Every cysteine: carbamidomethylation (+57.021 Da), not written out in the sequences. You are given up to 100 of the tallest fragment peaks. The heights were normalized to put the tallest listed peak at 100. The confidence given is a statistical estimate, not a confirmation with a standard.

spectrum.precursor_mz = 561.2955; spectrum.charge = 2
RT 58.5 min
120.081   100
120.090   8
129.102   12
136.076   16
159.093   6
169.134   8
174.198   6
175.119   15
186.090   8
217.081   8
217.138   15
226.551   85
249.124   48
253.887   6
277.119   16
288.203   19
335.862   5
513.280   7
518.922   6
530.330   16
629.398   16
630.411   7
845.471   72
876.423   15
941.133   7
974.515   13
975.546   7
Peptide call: FESEVLELR (firm)
Formula: C50H80N12O17 | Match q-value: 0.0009 | Precursor neutral mass: 1120.576 Da
Peak identities: 175.119 is y1, 288.203 is y2, 530.330 is y4, 629.398 is y5, 845.471 is y7, 974.515 is y8, 277.119 is b2, 249.124 is a2, 217.081 is internal ES, 120.081 is F immonium

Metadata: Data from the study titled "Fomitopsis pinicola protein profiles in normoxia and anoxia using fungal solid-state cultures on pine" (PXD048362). This one is from Fomitopsis pinicola. The digest was prepared with trypsin. Instrument used: Orbitrap Exploris 480.